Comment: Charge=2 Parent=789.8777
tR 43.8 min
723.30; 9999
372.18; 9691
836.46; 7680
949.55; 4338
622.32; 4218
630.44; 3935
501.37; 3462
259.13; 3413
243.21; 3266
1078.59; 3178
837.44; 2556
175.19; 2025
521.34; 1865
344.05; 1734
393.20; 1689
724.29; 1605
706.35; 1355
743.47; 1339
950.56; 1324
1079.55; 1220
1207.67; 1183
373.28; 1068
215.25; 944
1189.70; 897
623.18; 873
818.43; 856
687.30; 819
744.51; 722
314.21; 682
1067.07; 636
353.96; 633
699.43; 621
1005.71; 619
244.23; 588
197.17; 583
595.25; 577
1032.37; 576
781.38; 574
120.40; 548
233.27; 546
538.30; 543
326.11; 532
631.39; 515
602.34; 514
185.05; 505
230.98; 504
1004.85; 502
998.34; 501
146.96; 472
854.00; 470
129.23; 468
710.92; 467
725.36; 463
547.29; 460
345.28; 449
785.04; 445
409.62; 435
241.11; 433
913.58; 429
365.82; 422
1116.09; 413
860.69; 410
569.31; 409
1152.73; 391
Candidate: (-17.03)-QFLEELLTTQCDR 99%
Mods: cyclisation to pyroglutamate on the N-terminus; Monoisotopic mass: 1577.7396 Da; Mass error: +0.8 ppm; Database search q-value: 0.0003; Precursor neutral mass: 1577.741 Da; Residues the ladder does not order: Q1-F2, C11-D12
What each peak is: 175.19 (y1); 241.11 (b2-H2O); 259.13 (b2); 372.18 (b3); 373.28 (b3 isotope); 393.20 (y3); 501.37 (b4); 521.34 (y4); 602.34 (a5); 622.32 (y5); 623.18 (y5 isotope); 630.44 (b5); 631.39 (b5 isotope); 706.35 (y6-NH3); 723.30 (y6); 724.29 (y6 isotope); 743.47 (b6); 744.51 (b6 isotope); 818.43 (y7-H2O); 836.46 (y7); 837.44 (y7 isotope); 949.55 (y8); 950.56 (y8 isotope); 1078.59 (y9); 1079.55 (y9 isotope); 1189.70 (y10-H2O); 1207.67 (y10)

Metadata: The sample comes from Mus musculus. Experimental condition: strain: C57BL/6J; material: sciatic nerve myelin fraction (pooled nerves); extract: myelin isolated by sucrose gradient ultracentrifugation. Proteins were cut into peptides with trypsin. Mass spectrometer Orbitrap Fusion Lumos, fragmentation HCD. Fragment m/z values are accurate only to about 0.5.